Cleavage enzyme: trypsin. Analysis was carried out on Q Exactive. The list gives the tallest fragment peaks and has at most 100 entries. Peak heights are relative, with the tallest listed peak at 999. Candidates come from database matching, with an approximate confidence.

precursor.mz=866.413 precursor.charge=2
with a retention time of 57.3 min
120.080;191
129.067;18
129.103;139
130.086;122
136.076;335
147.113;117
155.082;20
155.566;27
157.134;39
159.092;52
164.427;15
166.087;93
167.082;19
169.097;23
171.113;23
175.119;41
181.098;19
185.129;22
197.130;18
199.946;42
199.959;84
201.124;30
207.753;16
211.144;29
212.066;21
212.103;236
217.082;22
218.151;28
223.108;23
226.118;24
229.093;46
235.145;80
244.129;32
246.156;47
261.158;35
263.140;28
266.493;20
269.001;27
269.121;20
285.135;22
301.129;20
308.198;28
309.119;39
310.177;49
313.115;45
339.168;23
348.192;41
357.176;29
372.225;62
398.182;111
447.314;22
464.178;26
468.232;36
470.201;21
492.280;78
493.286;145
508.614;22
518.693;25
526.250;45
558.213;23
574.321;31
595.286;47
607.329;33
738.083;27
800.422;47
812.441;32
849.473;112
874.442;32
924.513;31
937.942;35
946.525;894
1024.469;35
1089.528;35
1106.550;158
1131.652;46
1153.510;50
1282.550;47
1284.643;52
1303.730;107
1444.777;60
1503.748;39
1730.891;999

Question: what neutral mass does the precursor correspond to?
(m/z − 1.00728) × 2 = 1730.811 Da.

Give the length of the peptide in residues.
Its length is 14 residues.

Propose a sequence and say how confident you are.
  NNPNWC(cam)PPLISEYK - high, 99%

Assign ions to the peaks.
[(147.11, "y1"), (310.18, "y2"), (526.25, "y4"), (849.47, "y7"), (946.53, "y8"), (1106.55, "y9"), (229.09, "b2"), (129.10, "y1-H2O"), (130.09, "y1-NH3"), (1089.53, "y9-NH3"), (212.07, "b2-NH3"), (309.12, "b3-NH3"), (308.20, "int PPL"), (398.18, "int PNW"), (558.21, "int PNWC(cam)"), (136.08, "imm. Y"), (159.09, "imm. W")]